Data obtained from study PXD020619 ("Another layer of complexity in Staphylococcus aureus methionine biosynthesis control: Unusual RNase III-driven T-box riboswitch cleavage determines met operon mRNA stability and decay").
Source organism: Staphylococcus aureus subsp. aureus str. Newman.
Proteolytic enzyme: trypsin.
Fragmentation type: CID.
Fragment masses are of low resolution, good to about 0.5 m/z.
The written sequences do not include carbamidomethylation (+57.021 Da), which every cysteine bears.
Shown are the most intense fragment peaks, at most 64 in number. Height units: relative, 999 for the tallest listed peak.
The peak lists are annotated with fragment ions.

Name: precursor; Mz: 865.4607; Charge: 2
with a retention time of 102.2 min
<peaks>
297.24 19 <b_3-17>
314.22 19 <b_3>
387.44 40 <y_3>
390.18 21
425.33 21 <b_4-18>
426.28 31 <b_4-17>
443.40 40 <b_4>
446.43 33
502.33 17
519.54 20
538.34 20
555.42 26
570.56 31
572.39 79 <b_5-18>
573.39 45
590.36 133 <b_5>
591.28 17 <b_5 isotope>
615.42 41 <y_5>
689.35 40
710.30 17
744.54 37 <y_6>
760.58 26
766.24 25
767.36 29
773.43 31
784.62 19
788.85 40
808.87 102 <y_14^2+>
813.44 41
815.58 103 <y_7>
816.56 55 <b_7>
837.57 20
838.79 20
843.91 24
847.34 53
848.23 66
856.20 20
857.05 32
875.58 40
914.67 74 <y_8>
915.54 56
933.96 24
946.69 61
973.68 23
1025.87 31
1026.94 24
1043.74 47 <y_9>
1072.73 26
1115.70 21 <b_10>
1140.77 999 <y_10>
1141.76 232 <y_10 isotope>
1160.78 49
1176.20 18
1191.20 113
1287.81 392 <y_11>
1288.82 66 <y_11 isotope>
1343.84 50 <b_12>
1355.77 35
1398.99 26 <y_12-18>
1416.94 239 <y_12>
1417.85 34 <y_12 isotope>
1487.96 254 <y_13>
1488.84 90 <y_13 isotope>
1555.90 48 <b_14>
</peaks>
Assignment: NKAEFPEVAELDLVR - confident
Molecular formula: C77H124N20O25 | Backbone bonds with an ion: 12 of 14 | Measured neutral mass: 1728.907 Da